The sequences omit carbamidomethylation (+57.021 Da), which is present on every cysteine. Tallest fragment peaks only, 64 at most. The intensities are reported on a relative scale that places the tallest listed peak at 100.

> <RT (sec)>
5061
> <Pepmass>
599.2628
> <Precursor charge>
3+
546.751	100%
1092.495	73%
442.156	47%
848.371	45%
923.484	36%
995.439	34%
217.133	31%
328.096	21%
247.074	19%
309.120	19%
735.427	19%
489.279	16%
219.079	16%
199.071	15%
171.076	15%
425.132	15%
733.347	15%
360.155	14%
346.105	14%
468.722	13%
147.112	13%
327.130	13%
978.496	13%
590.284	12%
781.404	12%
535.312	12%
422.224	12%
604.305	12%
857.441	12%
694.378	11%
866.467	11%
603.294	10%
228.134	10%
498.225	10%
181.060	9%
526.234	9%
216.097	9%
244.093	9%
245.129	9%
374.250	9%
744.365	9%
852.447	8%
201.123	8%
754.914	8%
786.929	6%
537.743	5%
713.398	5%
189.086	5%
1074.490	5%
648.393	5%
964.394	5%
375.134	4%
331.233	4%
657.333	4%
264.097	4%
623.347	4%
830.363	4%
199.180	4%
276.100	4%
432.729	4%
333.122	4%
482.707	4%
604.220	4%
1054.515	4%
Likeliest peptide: ESQDMIPFDEDDRAK - 99%
PTMs: none; Chemical formula: C74H114N20O30S; Theoretical neutral mass: 1794.7730 Da; Intensity explained: 61%; Backbone bonds with an ion: 9 of 14; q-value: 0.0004; From protein: Chemotaxis protein (B9G79_11460, A0A1Z3N9I8); Location: 528-542; Observed mass: 1794.767 Da; Order taken from the database: E1-M5, R13-A14
Labelled peaks: 147.11 [y1], 189.09 [a2], 199.07 [b2-H2O], 201.12 [y2-NH3], 216.10 [SQ internal], 217.13 [PF-CO internal], 219.08 [DM-CO internal], 244.09 [QD internal], 245.13 [PF internal], 247.07 [DM internal], 327.13 [b3-H2O], 360.16 [DMI internal], 374.25 [y3], 375.13 [QDM internal], 442.16 [b4-H2O], 489.28 [y4], 498.23 [y8++], 537.74 [y9-H2O++], 546.75 [y9++], 603.29 [y10++], 604.22 [PFDED internal], 604.31 [y5], 733.35 [y6], 830.36 [y7-H2O], 848.37 [y7], 995.44 [y8], 1074.49 [y9-H2O], 1092.50 [y9]
Looks chimeric with: SGMGMSIISTSK (2+), giving 276.10 [b3], 333.12 [b4], 422.22 [y4], 535.31 [y5], 648.39 [y6], 735.43 [y7], 866.47 [y8], 923.48 [y9]

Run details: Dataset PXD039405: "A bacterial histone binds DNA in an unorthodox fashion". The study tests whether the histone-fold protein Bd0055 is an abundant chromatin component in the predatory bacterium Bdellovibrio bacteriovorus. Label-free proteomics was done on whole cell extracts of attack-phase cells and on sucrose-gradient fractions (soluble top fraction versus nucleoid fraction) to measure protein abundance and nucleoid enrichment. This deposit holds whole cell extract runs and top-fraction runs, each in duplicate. The sample: organism: Bdellovibrio bacteriovorus; material: cells; extract: whole cell extract; method: Q Exactive, HCD, 120 min gradient. For digestion, trypsin was used. Method used for fragmentation: HCD.